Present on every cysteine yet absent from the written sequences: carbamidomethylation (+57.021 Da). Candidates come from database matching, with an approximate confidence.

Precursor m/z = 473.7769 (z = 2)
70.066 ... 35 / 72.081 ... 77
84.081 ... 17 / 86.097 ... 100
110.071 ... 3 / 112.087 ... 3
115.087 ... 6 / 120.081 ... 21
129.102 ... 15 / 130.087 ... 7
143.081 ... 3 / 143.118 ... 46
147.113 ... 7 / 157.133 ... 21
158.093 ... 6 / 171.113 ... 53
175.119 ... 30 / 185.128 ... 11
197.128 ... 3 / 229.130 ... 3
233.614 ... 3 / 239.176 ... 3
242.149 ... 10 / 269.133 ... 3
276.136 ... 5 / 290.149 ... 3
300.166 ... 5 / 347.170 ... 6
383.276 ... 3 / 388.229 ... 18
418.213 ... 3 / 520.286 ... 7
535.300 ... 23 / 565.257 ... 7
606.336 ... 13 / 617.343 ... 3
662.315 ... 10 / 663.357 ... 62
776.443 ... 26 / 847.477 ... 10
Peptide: VALGAFAAAR
Estimated confidence: secure, 99%
Other candidates: none found
Molecular formula: C43H71N13O11; Theoretical neutral mass: 945.5396 Da; Precursor mass error: -0.4 ppm; Explained intensity: 81%; Bond coverage: 7 of 9; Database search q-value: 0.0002; Source protein: 3-oxoacyl-[acyl-carrier-protein] synthase 2 (SAMN04488557_0079, A0A1I7MTL8); Residues: 210-219; Order not fixed by the main ion series: none
Peak annotations: 72.081 (imm V), 86.097 (imm L/I), 112.087 (imm R-17), 115.087 (AA-28 internal), 120.081 (imm F), 143.081 (AA internal), 143.118 (a(2)), 157.133 (AL-28 internal), 158.093 (y(1)-17), 171.113 (b(2)), 175.119 (y(1)), 185.128 (AL internal), 229.130 (y(2)-17), 242.149 (ALG internal), 276.136 (GAF internal), 290.149 (AFA internal), 300.166 (y(3)-17), 347.170 (GAFA internal), 388.229 (y(4)), 535.300 (y(5)), 606.336 (y(6)), 663.357 (y(7)), 776.443 (y(8)), 847.477 (y(9))

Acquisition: The specimen is from Hyphomicrobium sp. MC8b. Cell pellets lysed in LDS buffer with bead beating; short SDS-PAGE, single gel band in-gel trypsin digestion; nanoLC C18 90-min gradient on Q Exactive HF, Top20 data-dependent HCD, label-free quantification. Recorded for this sample: strain: MC8b; material: cells; medium: mineral minimal medium; time: exponential phase; genome: PRJEB40967. Digestion: trypsin. Instrument used: Q Exactive HF.